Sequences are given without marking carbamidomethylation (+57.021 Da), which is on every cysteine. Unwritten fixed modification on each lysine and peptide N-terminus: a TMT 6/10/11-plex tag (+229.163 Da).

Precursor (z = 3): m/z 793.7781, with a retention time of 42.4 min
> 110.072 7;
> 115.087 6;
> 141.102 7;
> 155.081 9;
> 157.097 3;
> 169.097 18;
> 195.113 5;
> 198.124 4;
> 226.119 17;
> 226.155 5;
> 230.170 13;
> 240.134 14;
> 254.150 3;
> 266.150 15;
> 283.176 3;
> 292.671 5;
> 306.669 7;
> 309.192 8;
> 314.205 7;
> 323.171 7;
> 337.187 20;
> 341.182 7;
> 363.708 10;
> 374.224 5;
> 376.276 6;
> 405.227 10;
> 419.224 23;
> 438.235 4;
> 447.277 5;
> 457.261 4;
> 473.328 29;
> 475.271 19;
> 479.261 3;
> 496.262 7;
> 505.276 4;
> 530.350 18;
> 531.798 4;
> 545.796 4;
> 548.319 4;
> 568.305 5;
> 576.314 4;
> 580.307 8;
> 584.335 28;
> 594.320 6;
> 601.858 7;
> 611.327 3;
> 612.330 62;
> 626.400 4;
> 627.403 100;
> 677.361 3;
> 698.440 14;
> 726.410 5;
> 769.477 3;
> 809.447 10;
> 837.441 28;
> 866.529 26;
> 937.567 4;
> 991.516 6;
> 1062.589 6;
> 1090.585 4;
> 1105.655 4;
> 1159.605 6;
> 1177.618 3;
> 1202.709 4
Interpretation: GSTHPQPGVSPPAAPAAPGPK [99%]
Mods: only the fixed ones
Formula: C101[13C]8H173N27[15N]2O30
Theoretical neutral mass: 2378.3112 Da
Error: +0.5 ppm
Bond coverage: 16 of 20
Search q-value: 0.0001
Protein match: Glutaminase kidney isoform, mitochondrial (GLS, O94925)
Protein positions: 86-106
Neutral mass: 2378.312 Da
Order taken from the database: G1-S2, P5-Q6, P7-G8, P12-A13
Peaks accounted for: y1+ +K = 376.276; y2+ +P = 473.328; y3+ +G = 530.350; y4+ +P = 627.403; y4++ = 314.205; y5+ +A = 698.440; y6+ +A = 769.477; y7+ +P = 866.529; y8+ +A = 937.567; y10+ +PA = 1105.655; y11+ +P = 1202.709; y11++ = 601.858; b2+ +GS = 374.224; b3+ +T = 475.271; b4+ +H = 612.330; b4++ = 306.669; b6+ +PQ = 837.441; b6++ = 419.224; b8+ +PG = 991.516; b8++ = 496.262; b9+ +V = 1090.585; b9++ = 545.796; b10+ +S = 1177.618; b3-H2O+ = 457.261; b4-H2O+ = 594.320; b10-H2O+ = 1159.605; b10-H2O++ = 580.307; b12-H2O++ = 677.361; a3+ = 447.277; a4+ = 584.335; a6+ = 809.447; a9+ = 1062.589; PA-CO internal = 141.102; PG internal = 155.081; GV internal = 157.097; PA internal = 169.097; PP internal = 195.113; PQ-CO internal = 198.124; PQ internal = 226.119; PAA internal = 240.134; PGV internal = 254.150; PPA internal = 266.150; PQP internal = 323.171; PPAA internal = 337.187; PGVS internal = 341.182; PGVSP internal = 438.235; PQPGV internal = 479.261; PPAAPA internal = 505.276; immonium H = 110.072; intact tag = 230.170

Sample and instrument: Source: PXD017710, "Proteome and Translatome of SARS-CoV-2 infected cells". Sample from Homo sapiens. Sample conditions: run type: fraction series; material: cells; fraction: 8. Proteolysis was carried out with trypsin. How were the spectra acquired? On Q Exactive HF, using HCD.